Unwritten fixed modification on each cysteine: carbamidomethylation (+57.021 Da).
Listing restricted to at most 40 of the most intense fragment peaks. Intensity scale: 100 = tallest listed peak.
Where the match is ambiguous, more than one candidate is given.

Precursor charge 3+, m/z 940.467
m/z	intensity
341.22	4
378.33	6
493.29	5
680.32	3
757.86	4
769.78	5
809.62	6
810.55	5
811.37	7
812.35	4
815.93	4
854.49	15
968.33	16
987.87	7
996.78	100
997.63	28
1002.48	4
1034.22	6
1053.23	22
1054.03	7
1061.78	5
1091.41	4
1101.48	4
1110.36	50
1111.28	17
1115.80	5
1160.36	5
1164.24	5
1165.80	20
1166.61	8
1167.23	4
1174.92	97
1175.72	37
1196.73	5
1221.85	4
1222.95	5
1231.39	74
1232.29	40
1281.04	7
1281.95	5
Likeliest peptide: DGSVIENLGAVGAVVGHELGHSIDDSGSK
How sure: probable, 90%
Calculated mass: 2818.3733 Da | Share of listed intensity explained: 67% | Bonds covered: 12 of 28 | Protein's organism: Bdellovibrio bacteriovorus | Residues whose order the peaks leave open: D1-S3, A10-V14, V15-E18, G20-D24, S26-K29
What each peak is:
996.78: y21^2
1174.92: y24^2
1231.39: y25^2
1110.36: y23^2
1053.23: y22^2
1165.80: y24-H2O^2 or b13-H2O
968.33: y20^2
854.49: y17^2 or y26^3
1281.04: y26^2
378.33: y4
493.29: y5
1115.80: y11
769.78: y15^2
1164.24: b24^2
1221.85: b25^2
1002.48: y10
341.22: b4-H2O

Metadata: Sample details: organism: Bdellovibrio bacteriovorus; material: cells; extract: sucrose gradient top fraction (soluble cytosolic proteins); method: LTQ Orbitrap Velos, CID, 120 min stepped gradient. Enzymatic digestion was performed using trypsin. Spectra were acquired by CID fragmentation. MS2 resolution: low (0.5 m/z tolerance).